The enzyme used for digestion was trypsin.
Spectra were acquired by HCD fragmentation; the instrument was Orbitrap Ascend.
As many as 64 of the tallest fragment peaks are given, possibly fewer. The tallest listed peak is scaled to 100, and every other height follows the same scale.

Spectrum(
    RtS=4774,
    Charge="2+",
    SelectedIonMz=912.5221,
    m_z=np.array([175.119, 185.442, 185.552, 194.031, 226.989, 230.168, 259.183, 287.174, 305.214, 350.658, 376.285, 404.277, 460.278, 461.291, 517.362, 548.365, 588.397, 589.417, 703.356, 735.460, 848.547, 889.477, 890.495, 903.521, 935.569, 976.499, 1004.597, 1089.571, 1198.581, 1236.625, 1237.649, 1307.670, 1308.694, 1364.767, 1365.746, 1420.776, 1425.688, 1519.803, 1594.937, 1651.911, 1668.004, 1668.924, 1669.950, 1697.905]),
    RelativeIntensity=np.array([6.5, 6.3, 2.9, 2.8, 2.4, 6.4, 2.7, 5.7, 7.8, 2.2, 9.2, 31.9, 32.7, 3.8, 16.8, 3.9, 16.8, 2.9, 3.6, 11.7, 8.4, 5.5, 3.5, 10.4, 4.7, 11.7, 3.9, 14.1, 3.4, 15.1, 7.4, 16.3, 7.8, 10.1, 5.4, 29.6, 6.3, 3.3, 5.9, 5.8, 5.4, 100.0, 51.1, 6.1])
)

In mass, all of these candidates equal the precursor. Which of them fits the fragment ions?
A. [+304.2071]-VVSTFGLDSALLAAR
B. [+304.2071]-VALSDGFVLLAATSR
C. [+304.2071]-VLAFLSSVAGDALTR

Option C.

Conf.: 0.99
Peak assignments: y1 at 175.119 | cleaved tag at 305.214 | a1 at 376.285 | b1 at 404.277 | y4 at 460.278 | b2 at 517.362 | b3 at 588.397 | y7 at 703.356 | b4 at 735.460 | b5 at 848.547 | y9 at 889.477 | prec-H2O++ at 903.521 | b6 at 935.569 | y10 at 976.499 | b7-H2O at 1004.597 | y11 at 1089.571 | y12 at 1236.625 | y13 at 1307.670 | b11 at 1364.767 | y14 at 1420.776